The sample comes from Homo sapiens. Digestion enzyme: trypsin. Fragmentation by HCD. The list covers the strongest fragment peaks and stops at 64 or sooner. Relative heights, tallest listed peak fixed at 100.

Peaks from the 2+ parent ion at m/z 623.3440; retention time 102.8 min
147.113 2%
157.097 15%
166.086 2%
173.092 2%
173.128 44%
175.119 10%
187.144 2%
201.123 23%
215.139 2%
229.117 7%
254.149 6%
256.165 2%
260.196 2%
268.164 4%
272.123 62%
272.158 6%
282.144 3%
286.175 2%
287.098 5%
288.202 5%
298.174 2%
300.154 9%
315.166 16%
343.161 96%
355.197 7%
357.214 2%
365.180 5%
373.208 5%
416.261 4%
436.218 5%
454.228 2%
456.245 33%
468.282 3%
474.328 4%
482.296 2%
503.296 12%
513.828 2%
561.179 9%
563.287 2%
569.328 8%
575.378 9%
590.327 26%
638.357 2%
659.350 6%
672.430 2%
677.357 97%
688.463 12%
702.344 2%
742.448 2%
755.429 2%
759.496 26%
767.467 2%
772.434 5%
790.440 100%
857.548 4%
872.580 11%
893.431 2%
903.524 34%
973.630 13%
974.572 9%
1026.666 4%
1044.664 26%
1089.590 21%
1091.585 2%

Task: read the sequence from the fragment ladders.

Precursor record: m/z 623.3440 | charge 2+ | neutral mass 1244.673 Da.

Stepping through the y ions from the C-terminus, beginning from water plus a proton (19.018):
y1 175.119: +156.101 = R
y2 288.202: +113.083 = L/I
y3 416.261: +128.059 = Q
y4 503.296: +87.035 = S
y5 590.327: +87.031 = S
y6 677.357: +87.030 = S
y7 790.440: +113.083 = L/I
y8 903.524: +113.084 = L/I
y 1089.590: +186.066 = a gap (could be W, or A + D, or E + G, in either order)
Mass difference, last y ion to MH+: 156.09 = a gap (could be R, or G + V, in either order)

Reading from the N-terminal end, the b series starts at a proton (1.007):
b 157.097: +156.090 = a gap (could be R, or G + V, in either order)
b 272.123: +115.026 = D
b 343.161: +71.038 = A
b 456.245: +113.084 = L/I
b 569.328: +113.083 = L/I

So far the sequence reads [gap 156.090]DALLSSSQLR, with masses in place of the unread parts. I and L are not distinguished.

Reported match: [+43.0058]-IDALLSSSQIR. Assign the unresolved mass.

- [+43.0058]-I: calculated 156.090, observed 156.090
Calculated mass 1244.672 Da; observed 1244.673 Da.

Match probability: 0.99
Identified fragments:
157.10 b1
173.13 internal LS-CO
175.12 y1
201.12 internal LS
272.12 b2
288.20 y2
300.15 internal DAL
315.17 a3
343.16 b3
416.26 y3
456.25 b4
503.30 y4
569.33 b5
590.33 y5
659.35 y6-H2O
677.36 y6
772.43 y7-H2O
790.44 y7
903.52 y8
1089.59 y10